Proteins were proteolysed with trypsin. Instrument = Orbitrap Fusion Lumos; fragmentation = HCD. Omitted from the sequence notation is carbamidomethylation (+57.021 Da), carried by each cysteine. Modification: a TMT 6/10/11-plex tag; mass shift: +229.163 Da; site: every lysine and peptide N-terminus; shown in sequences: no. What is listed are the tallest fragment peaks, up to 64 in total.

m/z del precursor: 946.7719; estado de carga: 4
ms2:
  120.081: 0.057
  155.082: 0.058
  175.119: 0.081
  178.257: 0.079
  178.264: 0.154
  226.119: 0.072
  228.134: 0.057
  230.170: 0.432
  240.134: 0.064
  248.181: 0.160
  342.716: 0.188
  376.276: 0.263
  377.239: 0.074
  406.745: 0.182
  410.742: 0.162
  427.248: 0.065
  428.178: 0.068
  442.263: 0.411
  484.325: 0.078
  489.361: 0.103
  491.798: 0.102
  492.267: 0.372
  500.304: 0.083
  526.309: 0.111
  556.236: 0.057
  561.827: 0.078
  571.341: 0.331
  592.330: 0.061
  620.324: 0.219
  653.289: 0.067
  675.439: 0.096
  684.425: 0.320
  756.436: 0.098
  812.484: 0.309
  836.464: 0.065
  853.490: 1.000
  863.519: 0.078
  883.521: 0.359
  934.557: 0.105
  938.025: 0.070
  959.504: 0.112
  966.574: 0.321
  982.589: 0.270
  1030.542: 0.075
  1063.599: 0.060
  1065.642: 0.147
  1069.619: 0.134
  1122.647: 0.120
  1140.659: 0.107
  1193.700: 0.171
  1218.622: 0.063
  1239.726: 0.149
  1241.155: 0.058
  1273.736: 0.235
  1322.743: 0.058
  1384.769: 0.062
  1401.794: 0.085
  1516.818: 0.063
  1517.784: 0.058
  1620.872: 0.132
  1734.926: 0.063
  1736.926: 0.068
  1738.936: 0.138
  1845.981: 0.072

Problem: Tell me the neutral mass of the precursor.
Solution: The value is 3783.058 Da, the product of (m/z − 1.00728) and 4.

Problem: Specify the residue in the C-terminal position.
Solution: R = arginine.

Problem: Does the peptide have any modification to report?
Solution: No, nothing to report.

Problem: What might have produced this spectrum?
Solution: AQAALQAVSAVQSGNLSLPGAPSNEGAVLPGQSPVLR 99%

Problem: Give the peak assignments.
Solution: {"y8": 853.49, "cleaved tag": 230.17, "b7": 883.52, "b4": 571.34, "y9": 966.57, "b5": 684.43, "b6": 812.48, "b8": 982.59, "y12": 1193.70, "b11": 1239.73, "y10": 1065.64, "b9": 1069.62, "y16": 1620.87, "b10-18": 1122.65, "b10": 1140.66, "y7": 756.44, "b3": 500.30, "y1": 175.12, "y4": 484.33, "int PGA": 226.12, "y19": 1845.98, "int PSNE": 428.18, "y8-17": 836.46, "y8^2+": 427.25, "int PG": 155.08, "y13": 1322.74, "int PSNEGA": 556.24, "int VQ": 228.13}

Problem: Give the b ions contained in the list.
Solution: b3, b4, b5, b6, b7, b8, b9, b10 and b11.

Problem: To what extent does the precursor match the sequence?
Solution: Theoretical m/z = 946.7693, thus error = +2.7 ppm.

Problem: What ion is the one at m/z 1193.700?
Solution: The identity of the m/z 1193.700 peak is y12: the last 12 residues (GAVLPGQSPVLR), charge 1+.